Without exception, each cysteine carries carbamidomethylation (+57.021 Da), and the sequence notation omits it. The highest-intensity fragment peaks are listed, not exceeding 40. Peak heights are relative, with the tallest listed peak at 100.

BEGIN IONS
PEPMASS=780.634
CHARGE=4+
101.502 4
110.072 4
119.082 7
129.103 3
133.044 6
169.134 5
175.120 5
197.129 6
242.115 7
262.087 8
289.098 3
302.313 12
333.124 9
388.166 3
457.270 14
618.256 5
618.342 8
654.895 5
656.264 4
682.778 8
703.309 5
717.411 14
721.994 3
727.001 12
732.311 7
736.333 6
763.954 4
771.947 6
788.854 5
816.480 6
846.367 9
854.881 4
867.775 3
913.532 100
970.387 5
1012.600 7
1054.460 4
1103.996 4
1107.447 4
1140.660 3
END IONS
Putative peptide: TCAWHAGADHQEVLDKCQVPVVCALVR (prob. 0.99)
Molecular formula: C133H211N41O40S3; Intensity explained: 80%; Bonds covered: 18 of 26; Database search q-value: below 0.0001; Protein: NACHT, LRR and PYD domains-containing protein 5 (NLRP5, Q647I9); Organism: Bos taurus; Precursor neutral mass: 3118.507 Da; Stretches of unproven order: T1-C2, A6-D9, K16-C17, C23-V26
Marked peaks: 110.072 (H immonium) | 133.044 (C(cam) immonium) | 169.134 (internal-VP-CO) | 175.120 (y1) | 197.129 (internal-VP) | 262.087 (b2) | 289.098 (internal-CQ) | 333.124 (b3) | 388.166 (internal-CQV) | 457.270 (y8^2) | 618.256 (b11^2) | 618.342 (y5) | 656.264 (b5) | 682.778 (b12^2) | 703.309 (b18^3) | 717.411 (y6) | 732.311 (b13^2) | 736.333 (b19^3) | 788.854 (b14^2) | 816.480 (y7) | 846.367 (b15^2) | 867.775 (y23^3) | 913.532 (y8) | 970.387 (b9) | 1012.600 (y9) | 1054.460 (b18^2) | 1103.996 (b19^2) | 1107.447 (b10) | 1140.660 (y10)

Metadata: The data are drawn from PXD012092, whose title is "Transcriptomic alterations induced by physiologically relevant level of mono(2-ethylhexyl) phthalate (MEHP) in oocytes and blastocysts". Species sampled: Bos taurus. Recorded for this sample: material: in vitro matured oocytes (pool of 200). The digestion used trypsin. MS instrument: Q Exactive.